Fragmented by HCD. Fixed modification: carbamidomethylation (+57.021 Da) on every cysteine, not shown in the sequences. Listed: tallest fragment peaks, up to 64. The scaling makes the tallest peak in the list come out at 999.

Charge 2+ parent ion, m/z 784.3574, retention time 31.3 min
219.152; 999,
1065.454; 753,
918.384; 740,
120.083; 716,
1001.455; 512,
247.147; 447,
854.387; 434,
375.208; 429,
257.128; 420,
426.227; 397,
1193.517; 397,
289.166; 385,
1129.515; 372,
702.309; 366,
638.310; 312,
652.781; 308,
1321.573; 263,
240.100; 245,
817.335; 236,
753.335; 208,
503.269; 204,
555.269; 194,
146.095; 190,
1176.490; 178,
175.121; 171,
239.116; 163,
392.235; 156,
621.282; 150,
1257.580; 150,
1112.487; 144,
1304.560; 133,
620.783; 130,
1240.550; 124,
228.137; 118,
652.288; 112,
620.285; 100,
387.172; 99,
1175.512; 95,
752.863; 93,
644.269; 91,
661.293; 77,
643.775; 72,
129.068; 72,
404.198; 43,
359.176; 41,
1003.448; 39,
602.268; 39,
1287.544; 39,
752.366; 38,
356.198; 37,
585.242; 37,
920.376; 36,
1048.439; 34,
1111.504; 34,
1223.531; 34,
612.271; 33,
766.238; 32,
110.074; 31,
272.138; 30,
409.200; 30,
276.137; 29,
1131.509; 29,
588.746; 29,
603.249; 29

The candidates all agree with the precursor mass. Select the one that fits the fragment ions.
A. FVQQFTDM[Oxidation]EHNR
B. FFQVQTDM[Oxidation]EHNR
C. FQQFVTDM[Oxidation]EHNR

A. Count the b and y ions that match: 14 for A, 7 for B and 9 for C.

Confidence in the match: firm
Fragment ions: immonium H at 110.074; immonium F at 120.083; y1 at 175.121; a2 at 219.152; internal VQ at 228.137; b2 at 247.147; internal QQ at 257.128; y2-17 at 272.138; internal QF at 276.137; y2 at 289.166; internal VQQ at 356.198; b3 at 375.208; internal QQF at 404.198; y3-17 at 409.200; y3 at 426.227; b4 at 503.269; y4 at 555.269; y9-17(2+) at 588.746; y5-64 at 638.310; y10-18(2+) at 652.288; y10-17(2+) at 652.781; y10(2+) at 661.293; y5 at 702.309; precursor-64(2+) at 752.366; y6-64 at 753.335; y6 at 817.335; y7-64 at 854.387; y7 at 918.384; y8-64 at 1001.455; y8 at 1065.454; y9-64 at 1129.515; y9-18 at 1175.512; y9-17 at 1176.490; y9 at 1193.517; y10-64 at 1257.580; y10-17 at 1304.560; y10 at 1321.573